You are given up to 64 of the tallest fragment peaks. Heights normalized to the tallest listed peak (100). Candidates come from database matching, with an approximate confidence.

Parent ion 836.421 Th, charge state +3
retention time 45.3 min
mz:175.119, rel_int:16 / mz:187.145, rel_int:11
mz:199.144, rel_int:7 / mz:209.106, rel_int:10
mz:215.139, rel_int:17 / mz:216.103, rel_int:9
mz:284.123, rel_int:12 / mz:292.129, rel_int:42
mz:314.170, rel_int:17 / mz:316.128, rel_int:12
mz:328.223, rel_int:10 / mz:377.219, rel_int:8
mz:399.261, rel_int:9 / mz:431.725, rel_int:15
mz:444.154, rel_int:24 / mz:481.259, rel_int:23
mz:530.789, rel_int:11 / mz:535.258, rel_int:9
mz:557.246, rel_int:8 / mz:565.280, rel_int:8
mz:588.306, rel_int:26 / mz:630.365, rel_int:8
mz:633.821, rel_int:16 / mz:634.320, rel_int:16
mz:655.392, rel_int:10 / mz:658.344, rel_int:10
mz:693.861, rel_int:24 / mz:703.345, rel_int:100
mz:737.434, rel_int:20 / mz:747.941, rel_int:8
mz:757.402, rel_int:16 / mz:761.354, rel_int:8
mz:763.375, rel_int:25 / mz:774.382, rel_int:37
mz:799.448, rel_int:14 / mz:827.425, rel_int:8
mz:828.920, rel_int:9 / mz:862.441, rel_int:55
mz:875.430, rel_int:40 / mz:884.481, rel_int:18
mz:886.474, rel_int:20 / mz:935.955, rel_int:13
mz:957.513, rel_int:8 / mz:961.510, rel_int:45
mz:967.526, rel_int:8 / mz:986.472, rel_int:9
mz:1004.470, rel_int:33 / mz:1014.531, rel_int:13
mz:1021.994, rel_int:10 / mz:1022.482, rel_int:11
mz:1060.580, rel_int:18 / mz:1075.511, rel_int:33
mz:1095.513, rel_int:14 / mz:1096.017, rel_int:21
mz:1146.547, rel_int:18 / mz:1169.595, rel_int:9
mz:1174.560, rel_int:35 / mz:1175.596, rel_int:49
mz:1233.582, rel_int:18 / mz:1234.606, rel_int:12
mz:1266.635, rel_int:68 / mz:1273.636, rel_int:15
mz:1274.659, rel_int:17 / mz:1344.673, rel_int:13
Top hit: VTHPDGGVVVVDVSAAETAPAC(cam)DLK 99%
Modifications: carbamidomethylation on C22 | Share of listed intensity explained: 48% | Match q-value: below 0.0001 | Taxon: Frankia alni | Precursor neutral mass: 2506.241 Da | Stretches of unproven order: V1-V8, P20-A21, C22-K25
Ion assignments:
mz,ion
703.345,y6
862.441,b9
1175.596,b12
961.510,b10
875.430,y8
774.382,y7
1075.511,y10
1004.470,y9
588.306,b12^2
763.375,b8
444.154,internal PAC(cam)D
481.259,b10^2
1060.580,b11
1146.547,y11
1233.582,y12
314.170,internal VVD
431.725,b9^2
530.789,b11^2
535.258,y4
199.144,internal VV

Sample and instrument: The sample was prepared from Frankia alni ACN14a. The sample: strain: ACN14a. The protease used was trypsin. Analysis was carried out on Q Exactive.